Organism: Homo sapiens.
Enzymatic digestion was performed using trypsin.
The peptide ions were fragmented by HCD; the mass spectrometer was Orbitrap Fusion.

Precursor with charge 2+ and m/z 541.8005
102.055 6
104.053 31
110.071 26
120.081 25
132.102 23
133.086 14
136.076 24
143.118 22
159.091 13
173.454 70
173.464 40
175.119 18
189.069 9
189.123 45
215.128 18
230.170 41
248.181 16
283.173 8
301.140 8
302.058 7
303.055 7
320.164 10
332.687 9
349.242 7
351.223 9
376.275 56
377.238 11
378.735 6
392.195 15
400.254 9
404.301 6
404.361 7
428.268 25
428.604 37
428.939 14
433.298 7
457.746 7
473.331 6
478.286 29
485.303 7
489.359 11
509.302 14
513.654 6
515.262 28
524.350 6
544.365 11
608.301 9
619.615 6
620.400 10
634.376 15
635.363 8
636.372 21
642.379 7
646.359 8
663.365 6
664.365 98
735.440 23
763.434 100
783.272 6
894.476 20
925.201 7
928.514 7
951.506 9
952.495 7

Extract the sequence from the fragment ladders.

The neutral mass calculated from the precursor m/z 541.8005 and charge 2+ is 1081.586 Da.

y series | from C-terminus | start H2O + H+ (19.018):
y1 132.102: +113.084 = L/I
y2 189.123: +57.021 = G
y3 320.164: +131.041 = M
MH+ exceeds the last y ion by 762.43, corresponding to an unresolved gap

b-ion series, N-terminus onward, starting at 1.007 (a proton):
b1 377.238: +376.231 = F with the terminal +229.16
b2 478.286: +101.048 = T
b3 664.365: +186.079 = W
b4 763.434: +99.069 = V
b5 894.476: +131.042 = M
The gap from the last b ion to the whole peptide (MH+, less water) is 170.11, which corresponds to possibly A + V, or G + L/I

The matched peptide is [TMT6plex]-FTWVMGL, calculated mass 1081.583 Da. Caveat: nothing in these steps tells L from I.

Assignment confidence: near certain, 99%
Peak assignments:
132.102: y1
189.123: y2
320.164: y3
377.238: b1
478.286: b2
664.365: b3
763.434: b4
894.476: b5
646.359: b3-H2O
349.242: a1
636.372: a3
735.440: a4
104.053: imm(M)
120.081: imm(F)
159.091: imm(W)
230.170: cleaved tag